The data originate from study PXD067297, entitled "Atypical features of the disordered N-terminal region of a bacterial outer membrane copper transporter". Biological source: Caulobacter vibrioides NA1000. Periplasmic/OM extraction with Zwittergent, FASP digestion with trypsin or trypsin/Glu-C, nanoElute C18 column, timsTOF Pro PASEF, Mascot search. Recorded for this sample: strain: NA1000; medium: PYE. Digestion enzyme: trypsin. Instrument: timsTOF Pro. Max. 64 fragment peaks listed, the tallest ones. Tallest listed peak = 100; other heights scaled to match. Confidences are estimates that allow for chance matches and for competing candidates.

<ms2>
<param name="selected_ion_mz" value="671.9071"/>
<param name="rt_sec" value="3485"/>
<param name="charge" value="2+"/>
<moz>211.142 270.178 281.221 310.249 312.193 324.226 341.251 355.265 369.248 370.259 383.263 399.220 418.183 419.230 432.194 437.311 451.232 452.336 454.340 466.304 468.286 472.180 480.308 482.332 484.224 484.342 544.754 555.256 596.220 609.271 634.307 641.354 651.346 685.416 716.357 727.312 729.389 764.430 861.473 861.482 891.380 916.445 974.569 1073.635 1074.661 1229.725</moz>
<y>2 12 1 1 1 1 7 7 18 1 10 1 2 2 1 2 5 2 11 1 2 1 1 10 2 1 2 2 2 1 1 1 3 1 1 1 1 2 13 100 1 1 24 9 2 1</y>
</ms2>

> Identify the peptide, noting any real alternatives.
LGVVIPISIFER, probability 99%

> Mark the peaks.
y3 (451.232) | y5 (651.346) | y6 (764.430) | y7 (861.482) | y8 (974.569) | y9 (1073.635) | y11 (1229.725) | b3 (270.178) | b4 (369.248) | b5 (482.332) | a5 (454.340) | internal IP (211.142) | internal IPI (324.226)

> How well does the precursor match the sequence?
Calculated m/z: 671.9083; error: -1.8 ppm.

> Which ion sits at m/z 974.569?
m/z: 974.569 | Ion: y8 | Description: the last 8 residues (IPISIFER), charge 1+